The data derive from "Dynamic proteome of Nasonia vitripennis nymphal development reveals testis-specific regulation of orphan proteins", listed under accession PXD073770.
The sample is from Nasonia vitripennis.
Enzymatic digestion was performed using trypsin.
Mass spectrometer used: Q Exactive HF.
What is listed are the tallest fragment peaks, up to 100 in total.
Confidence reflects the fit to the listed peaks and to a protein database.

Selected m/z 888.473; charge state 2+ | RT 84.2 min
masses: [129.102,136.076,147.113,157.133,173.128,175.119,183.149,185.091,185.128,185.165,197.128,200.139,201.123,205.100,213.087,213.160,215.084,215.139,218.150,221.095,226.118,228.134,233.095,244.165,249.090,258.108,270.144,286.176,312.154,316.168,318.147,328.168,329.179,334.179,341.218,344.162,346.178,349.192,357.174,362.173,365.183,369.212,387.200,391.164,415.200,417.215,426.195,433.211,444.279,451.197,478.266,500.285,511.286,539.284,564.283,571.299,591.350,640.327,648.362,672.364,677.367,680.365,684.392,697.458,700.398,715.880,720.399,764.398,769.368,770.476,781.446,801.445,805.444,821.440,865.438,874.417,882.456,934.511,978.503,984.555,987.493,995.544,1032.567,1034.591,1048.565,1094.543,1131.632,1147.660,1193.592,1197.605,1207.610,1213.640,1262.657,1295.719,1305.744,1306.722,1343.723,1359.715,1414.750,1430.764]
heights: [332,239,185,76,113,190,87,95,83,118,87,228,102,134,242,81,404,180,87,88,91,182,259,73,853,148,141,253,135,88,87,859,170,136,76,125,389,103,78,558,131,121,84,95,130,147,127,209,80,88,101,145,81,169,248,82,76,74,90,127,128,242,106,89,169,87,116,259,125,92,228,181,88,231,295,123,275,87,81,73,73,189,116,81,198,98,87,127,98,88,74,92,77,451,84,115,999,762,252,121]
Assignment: MTLAPDVNLTELIM(+15.99)AK
Assignment confidence: 90%
Matched intensity: 39%; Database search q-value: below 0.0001; Organism: Nasonia vitripennis; Observed mass: 1774.931 Da; Order not shown by the fragments: M1-T2, D6-V7
Interpreted peaks:
129.10: y1-H2O
147.11: y1
200.14: y2-H2O
201.12: y2-NH3
205.10: a2
215.08: b2-H2O
218.15: y2
233.10: b2
286.18: internal TLA
312.15: internal PDV
328.17: b3-H2O
329.18: internal NLT
346.18: b3
365.18: y3
417.22: b4
426.20: internal PDVN
478.27: y4
539.28: internal PDVNL
591.35: y5
640.33: internal PDVNLT
648.36: y12-CH4SO^2
680.37: y12^2
715.88: y13^2
720.40: y6
821.44: y7
934.51: y8
1048.57: y9
1262.66: y11
1295.72: y12-CH4SO
1359.72: y12
1430.76: y13